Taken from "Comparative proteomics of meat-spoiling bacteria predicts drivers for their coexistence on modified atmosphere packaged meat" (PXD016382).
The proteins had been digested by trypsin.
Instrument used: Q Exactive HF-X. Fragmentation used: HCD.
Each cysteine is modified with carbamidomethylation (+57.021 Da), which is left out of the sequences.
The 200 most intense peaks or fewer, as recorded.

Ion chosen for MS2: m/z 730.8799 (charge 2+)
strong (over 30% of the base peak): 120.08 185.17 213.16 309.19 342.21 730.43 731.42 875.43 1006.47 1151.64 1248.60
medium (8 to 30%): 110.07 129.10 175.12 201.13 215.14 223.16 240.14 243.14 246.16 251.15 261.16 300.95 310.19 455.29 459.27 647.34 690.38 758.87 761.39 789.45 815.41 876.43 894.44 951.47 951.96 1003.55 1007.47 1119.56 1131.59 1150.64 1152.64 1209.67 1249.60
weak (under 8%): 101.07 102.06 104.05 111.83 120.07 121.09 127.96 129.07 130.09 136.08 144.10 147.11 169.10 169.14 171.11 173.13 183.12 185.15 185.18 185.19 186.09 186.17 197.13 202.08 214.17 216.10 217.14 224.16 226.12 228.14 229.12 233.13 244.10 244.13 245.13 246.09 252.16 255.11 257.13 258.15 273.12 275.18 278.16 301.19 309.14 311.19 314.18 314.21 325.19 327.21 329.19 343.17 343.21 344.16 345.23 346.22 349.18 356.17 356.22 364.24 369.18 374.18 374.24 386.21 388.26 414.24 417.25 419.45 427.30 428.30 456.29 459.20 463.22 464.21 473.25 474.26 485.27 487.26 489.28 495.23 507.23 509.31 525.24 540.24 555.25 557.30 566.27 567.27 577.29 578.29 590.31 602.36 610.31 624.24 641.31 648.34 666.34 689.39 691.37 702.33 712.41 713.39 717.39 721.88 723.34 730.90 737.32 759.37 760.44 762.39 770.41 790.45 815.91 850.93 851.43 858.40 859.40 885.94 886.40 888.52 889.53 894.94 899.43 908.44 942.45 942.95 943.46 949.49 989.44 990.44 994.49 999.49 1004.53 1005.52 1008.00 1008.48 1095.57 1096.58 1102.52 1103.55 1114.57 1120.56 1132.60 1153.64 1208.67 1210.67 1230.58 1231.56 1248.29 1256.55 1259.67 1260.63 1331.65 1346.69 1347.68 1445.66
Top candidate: LVELMNNGMNVAR (near certain, 99%)
Elemental formula: C60H105N19O19S2 | Calculated monoisotopic mass: 1459.7276 Da | Mass error: +12.1 ppm | Share of listed intensity explained: 39% | Bonds covered: 11 of 12 | Protein match: Pyruvate kinase (pyk, A0A1D2LXA8) | Taxon: Brochothrix thermosphacta | Stretches of unproven order: L1-V2
Marked peaks:
- y1, 175.12
- y2, 246.16
- y3, 345.23
- y4, 459.27
- y5, 590.31
- y6, 647.34
- y7, 761.39
- y8, 875.43
- y9, 1006.47
- y10, 1119.56
- y11, 1248.60
- b2, 213.16
- b3, 342.21
- b4, 455.29
- y8-NH3, 858.40
- y9-NH3, 989.44
- y9-NH3^2, 495.23
- y10-NH3, 1102.52
- y11-H2O, 1230.58
- a2, 185.17
- a3, 314.21
- a4, 427.30
- internal VA, 171.11
- internal VE-CO, 201.13
- internal EL-CO, 215.14
- internal VE, 229.12
- internal EL, 243.14
- internal MN, 246.09
- internal ELM-H2O, 356.17
- internal ELM, 374.18
- internal VELM, 473.25
- imm E, 102.06
- imm M, 104.05
- b2+i, 214.17
- b3+i, 343.21
- a4+i, 428.30
- b4+i, 456.29
- y6+i, 648.34
- y7+i, 762.39
- y8-NH3+i, 859.40
- y8+i, 876.43
- y9-NH3+i, 990.44
- y9+i, 1007.47
- y9+2i, 1008.48
- y10+i, 1120.56
- y11+i, 1249.60